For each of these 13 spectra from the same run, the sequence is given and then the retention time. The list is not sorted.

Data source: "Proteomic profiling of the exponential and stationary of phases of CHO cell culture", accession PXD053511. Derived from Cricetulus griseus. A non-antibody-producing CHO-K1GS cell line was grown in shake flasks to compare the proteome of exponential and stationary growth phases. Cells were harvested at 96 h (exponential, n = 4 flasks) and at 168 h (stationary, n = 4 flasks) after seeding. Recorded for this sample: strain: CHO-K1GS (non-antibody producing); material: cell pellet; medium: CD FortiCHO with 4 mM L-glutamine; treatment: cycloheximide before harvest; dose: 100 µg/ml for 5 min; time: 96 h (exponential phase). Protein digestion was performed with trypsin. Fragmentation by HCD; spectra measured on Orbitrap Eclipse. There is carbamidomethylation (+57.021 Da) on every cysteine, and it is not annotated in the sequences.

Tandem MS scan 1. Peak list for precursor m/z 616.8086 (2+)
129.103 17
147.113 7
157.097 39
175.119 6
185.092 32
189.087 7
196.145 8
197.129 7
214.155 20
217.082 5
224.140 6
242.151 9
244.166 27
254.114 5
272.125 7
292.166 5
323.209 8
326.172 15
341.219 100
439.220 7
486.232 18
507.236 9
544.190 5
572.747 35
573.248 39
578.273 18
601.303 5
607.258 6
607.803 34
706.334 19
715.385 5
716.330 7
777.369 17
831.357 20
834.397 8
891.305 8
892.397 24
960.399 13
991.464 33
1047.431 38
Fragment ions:
341.219 b3
607.803 p-H2O 2+
991.464 y9
892.397 y8
214.155 a2
706.334 y6
578.273 y5
777.369 y7
242.151 b2
507.236 y4
323.209 b3-H2O
439.220 b4-NH3
175.119 y1
224.140 b2-H2O
Peptide call: QIVDAQAACTR (confidence 0.99)
Probably mixed in: SPSEDDMEPPK (2+, m/z 616.26): y1 147.113, b2 185.092, y2 244.166, b3 272.125, y5 601.303, y6 716.330, y7 831.357, b8 891.305, y8 960.399, y9 1047.431
RT (min): 28.3

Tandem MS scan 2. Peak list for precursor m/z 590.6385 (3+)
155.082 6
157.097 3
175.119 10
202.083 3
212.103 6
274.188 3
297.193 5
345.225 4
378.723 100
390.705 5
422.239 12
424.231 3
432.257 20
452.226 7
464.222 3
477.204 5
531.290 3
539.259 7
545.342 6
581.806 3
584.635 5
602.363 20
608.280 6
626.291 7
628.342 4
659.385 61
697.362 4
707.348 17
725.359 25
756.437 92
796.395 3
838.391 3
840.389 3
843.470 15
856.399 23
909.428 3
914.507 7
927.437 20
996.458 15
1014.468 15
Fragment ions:
378.723 y8 2+
756.437 y8
659.385 y7
725.359 b7
856.399 b8
602.363 y6
927.437 b9
432.257 y4
707.348 b7-H2O
996.458 b10-H2O
843.470 y9
1014.468 b10
422.239 y9 2+
175.119 y1
914.507 y10
452.226 b4
626.291 b6
539.259 b5
608.280 b6-H2O
212.103 int PGG
155.082 int PG
545.342 y5
584.635 p-H2O 3+
697.362 a7
345.225 y3
464.222 b9 2+
274.188 y2
909.428 b9-H2O
838.391 b8-H2O
424.231 a4
202.083 b2
Peptide call: SNLHSSVMASPGGLSAVR (confidence 0.99)
RT (min): 44.5

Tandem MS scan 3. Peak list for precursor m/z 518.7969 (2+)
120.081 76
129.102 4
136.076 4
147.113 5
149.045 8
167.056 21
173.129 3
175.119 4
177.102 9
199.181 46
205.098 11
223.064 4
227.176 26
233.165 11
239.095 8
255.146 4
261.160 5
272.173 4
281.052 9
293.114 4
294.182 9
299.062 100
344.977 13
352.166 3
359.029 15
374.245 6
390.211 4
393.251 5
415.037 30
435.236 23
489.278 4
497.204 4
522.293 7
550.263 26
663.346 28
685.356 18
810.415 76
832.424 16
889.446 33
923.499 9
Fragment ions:
810.415 y6
120.081 immonium F
199.181 a2
663.346 y5
550.263 y4
227.176 b2
435.236 y3
233.165 int LF-CO
923.499 y7
374.245 b3
261.160 int LF
272.173 y2
175.119 y1
136.076 immonium Y
255.146 y2-NH3
Peptide call: LLFLDYPR (confidence 0.99)
Probably mixed in: FGFYEVFK (2+, m/z 518.76): y1 147.113, b2 205.098, y2 294.182, b3 352.166, y3 393.251, y4 522.293, y5 685.356, y6 832.424, y7 889.446
RT (min): 82.9

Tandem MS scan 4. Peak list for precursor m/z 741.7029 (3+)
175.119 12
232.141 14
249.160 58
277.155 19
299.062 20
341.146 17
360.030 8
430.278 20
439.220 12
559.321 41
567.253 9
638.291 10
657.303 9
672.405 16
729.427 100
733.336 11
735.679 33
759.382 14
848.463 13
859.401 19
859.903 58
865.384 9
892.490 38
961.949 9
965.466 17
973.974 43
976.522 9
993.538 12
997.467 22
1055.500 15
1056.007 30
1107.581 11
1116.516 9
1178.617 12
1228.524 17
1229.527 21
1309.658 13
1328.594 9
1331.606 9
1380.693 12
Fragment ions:
729.427 y7
249.160 a2
973.974 y18 2+
559.321 y5
892.490 y8
1056.007 y19 2+ M+1
430.278 y4
277.155 b2
965.466 y18-NH3 2+
672.405 y6
1055.500 y19 2+
759.382 y14 2+
1309.658 y12
1178.617 y11
175.119 y1
993.538 y9
1380.693 y13
1107.581 y10
657.303 b12-H2O 2+
1116.516 b10
1331.606 b12
Peptide call: LYSNDIHAMANTYGIEAALR (confidence 0.99)
RT (min): 76.3

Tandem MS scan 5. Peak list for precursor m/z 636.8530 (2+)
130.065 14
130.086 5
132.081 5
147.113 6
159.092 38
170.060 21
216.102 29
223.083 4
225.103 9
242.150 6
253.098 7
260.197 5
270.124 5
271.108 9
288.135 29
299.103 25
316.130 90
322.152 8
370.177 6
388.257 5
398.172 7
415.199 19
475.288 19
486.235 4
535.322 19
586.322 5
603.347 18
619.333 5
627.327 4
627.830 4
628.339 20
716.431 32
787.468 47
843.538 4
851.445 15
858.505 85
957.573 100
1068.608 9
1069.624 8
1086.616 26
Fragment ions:
957.573 y9
316.130 b2
858.505 y8
787.468 y7
159.092 immonium W
716.431 y6
288.135 a2
1086.616 y10
628.339 p-NH3 2+
415.199 b3
475.288 y4
603.347 y5
1068.608 y10-H2O
147.113 y1
242.150 int LQ
388.257 y3
586.322 y5-NH3
130.086 y1-NH3
260.197 y2
486.235 b4
Peptide call: WEVAALQSQLK (confidence 0.99)
RT (min): 68.5

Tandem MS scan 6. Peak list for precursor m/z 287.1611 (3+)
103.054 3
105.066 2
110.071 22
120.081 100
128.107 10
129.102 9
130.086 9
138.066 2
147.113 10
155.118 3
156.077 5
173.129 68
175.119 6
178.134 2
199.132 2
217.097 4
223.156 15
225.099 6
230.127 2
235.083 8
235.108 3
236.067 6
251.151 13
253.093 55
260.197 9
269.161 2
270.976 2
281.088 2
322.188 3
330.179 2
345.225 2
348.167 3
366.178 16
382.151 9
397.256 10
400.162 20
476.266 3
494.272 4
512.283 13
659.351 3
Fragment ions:
120.081 immonium F
173.129 a2
253.093 int DH
110.071 immonium H
400.162 int FDH
366.178 int DHI
223.156 int HI-CO
512.283 y4
251.151 int HI
147.113 y1
397.256 y3
129.102 y1-H2O
130.086 y1-NH3
260.197 y2
225.099 int DH-CO
494.272 y4-H2O
659.351 y5
330.179 y5 2+
199.132 y3 2+
Peptide call: SIFDHIK (confidence 0.99)
RT (min): 42.8

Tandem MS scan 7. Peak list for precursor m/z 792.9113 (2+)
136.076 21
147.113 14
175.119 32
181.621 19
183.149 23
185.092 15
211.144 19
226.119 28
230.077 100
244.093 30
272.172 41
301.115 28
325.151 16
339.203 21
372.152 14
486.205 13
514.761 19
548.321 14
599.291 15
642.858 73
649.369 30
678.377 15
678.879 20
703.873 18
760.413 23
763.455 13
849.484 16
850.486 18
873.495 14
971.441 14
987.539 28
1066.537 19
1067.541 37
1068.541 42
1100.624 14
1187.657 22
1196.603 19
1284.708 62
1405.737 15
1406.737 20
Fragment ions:
230.077 b2
642.858 y11 2+
1284.708 y11
987.539 y8
301.115 b3
760.413 y6
1187.657 y10
678.879 y12 2+ M+1
185.092 int PS
678.377 y12 2+
147.113 y1
1100.624 y9
873.495 y7
Peptide call: DNAPSLNIEELIEK (confidence 0.99)
Probably mixed in: DQQPQMELPLQGCSITYIPR (3+, m/z 792.06): y1 175.119, b2 244.093, y2 272.172, b3 372.152, y4 548.321, y5 649.369, y7 849.484, y9 1066.537
RT (min): 94.0

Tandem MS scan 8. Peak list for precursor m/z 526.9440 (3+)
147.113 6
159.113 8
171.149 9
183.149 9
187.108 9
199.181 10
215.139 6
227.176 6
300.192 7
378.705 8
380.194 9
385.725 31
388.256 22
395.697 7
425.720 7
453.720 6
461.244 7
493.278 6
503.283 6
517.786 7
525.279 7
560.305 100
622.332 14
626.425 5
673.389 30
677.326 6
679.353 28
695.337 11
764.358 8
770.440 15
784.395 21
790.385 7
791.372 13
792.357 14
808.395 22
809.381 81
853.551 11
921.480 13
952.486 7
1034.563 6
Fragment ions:
560.305 y6
809.381 b7
385.725 y8 2+
673.389 y7
388.256 y4
770.440 y8
792.357 b7-NH3
791.372 b7-H2O
695.337 b6
380.194 b3
159.113 y3 2+
300.192 y3-NH3
215.139 a2
493.278 b4
147.113 y1
453.720 b8 2+
503.283 y5
677.326 b6-H2O
Peptide call: ELHLSDNPLGDAGLK (confidence 0.99)
Probably mixed in: NSDRTPLVSVLLEGPPHSGK (4+, m/z 526.54): y5 525.279, y6 622.332, y7 679.353, b7 784.395, y8 808.395, y9 921.480, y10 1034.563
RT (min): 64.9

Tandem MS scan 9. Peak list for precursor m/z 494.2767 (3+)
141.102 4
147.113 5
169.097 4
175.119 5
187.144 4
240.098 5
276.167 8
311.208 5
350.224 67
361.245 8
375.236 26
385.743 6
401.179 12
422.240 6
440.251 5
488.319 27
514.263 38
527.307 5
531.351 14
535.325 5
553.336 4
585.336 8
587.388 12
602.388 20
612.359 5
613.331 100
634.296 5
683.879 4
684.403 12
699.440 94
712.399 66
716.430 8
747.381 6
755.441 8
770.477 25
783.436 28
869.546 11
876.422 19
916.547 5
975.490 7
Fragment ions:
488.319 y4
375.236 y3
876.422 b8-H2O
587.388 y5
276.167 y2
716.430 y6
975.490 b9-H2O
747.381 b7-H2O
175.119 y1
634.296 b6-H2O
916.547 y8
612.359 y11 2+
240.098 b2-H2O
527.307 y9 2+
Peptide call: EQGIHSLEVLVTR (confidence 0.99)
Probably mixed in: REDLVVAPAGITLK (3+, m/z 494.63): y1 147.113, y3 361.245, b3 401.179, b4 514.263, y5 531.351, y6 602.388, b5 613.331, y7 699.440, b6 712.399, y8 770.477, b7 783.436, y9 869.546
RT (min): 62.1

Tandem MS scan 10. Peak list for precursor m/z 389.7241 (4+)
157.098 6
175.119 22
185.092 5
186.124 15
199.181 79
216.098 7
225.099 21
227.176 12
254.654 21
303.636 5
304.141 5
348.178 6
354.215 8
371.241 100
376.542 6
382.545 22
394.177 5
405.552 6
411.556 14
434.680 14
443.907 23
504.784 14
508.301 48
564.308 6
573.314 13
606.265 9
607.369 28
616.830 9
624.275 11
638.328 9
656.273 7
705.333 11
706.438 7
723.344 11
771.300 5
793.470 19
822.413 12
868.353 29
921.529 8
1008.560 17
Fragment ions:
371.241 y3
199.181 a2
508.301 y4
607.369 y5
443.907 y12 3+
175.119 y1
382.545 y10 3+
225.099 int SH
254.654 y4 2+
793.470 y7
1008.560 y9
186.124 y3 2+
504.784 y9 2+
411.556 y11 3+
573.314 y10 2+
227.176 b2
624.275 int PSHSQS
616.830 y11 2+
921.529 y8
354.215 y3-NH3
706.438 y6
216.098 int SQ
157.098 int PS-CO
564.308 y10-H2O 2+
185.092 int PS
Peptide call: LIPSHSQSVVHPVR (confidence 0.99)
Probably mixed in: LGKPDFDCSK (3+, m/z 389.52): y3 394.177, y5 656.273, y6 771.300, y7 868.353
RT (min): 25.6

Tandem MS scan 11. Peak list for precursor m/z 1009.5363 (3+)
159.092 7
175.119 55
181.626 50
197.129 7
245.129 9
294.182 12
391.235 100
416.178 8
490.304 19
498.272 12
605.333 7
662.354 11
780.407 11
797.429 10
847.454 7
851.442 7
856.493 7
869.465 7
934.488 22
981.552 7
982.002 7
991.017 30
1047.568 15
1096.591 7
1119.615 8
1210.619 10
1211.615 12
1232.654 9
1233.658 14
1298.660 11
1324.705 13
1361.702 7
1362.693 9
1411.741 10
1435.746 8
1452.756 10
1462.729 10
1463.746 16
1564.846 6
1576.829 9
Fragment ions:
391.235 y3
934.488 y8
490.304 y4
1047.568 y9
1233.658 y11 M+1
294.182 y2
1211.615 b12 M+1
780.407 b8-NH3
797.429 b8
1462.729 y13
1210.619 b12
245.129 int PF
1232.654 y11
1362.693 y12 M+1
416.178 int TENA
981.552 b10
1361.702 y12
1096.591 b11
851.442 b9-NH3
847.454 y7
605.333 y5
197.129 int VP
159.092 immonium W
1564.846 b15
Peptide call: LGIWGGNVALDNLQITENALSELDVPFK (confidence 0.99)
RT (min): 123.0

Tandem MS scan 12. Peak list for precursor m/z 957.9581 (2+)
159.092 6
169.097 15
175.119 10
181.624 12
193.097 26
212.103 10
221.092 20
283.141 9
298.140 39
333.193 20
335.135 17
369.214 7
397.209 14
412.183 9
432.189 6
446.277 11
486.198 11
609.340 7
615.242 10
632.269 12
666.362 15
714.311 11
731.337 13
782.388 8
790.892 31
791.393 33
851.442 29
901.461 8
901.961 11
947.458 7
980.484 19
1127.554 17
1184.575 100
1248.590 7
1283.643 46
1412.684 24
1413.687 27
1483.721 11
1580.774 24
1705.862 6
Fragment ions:
1184.575 y10
1283.643 y11
298.140 int PAE
791.393 y14 2+ M+1
790.892 y14 2+
851.442 y7
1413.687 y12 M+1
193.097 a2
1412.684 y12
1580.774 y14
333.193 y2
221.092 b2
980.484 y8
1127.554 y9
335.135 b3
666.362 y5
169.097 int PA
397.209 int PAEV
731.337 b7
632.269 b6
446.277 y3
486.198 b5-NH3
1483.721 y13
714.311 b7-NH3
615.242 b6-NH3
212.103 int NP
412.183 int NPAE
283.141 int NPA
609.340 y4
432.189 b4
159.092 immonium W
Peptide call: GYNPAEVGFEGQGYLWK (confidence 0.99)
RT (min): 84.0

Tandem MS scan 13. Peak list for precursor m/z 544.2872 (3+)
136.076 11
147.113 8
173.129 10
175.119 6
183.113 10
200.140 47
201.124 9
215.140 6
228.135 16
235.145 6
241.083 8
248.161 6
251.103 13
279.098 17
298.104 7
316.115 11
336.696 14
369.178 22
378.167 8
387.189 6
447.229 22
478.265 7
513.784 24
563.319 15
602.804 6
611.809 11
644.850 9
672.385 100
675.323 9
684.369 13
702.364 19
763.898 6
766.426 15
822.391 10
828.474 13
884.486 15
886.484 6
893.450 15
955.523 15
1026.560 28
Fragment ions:
200.140 a2
1026.560 y10
513.784 y10 2+
702.364 y13 2+
279.098 int DY
228.135 b2
563.319 y11 2+
955.523 y9
884.486 y8
684.369 y6
251.103 int DY-CO
136.076 immonium Y
201.124 y4-NH3 2+
644.850 y12 2+
378.167 int DYV
147.113 y1
478.265 y9 2+
248.161 y2
Peptide call: NLDYVAASIHEAVTK (confidence 0.99)
RT (min): 64.6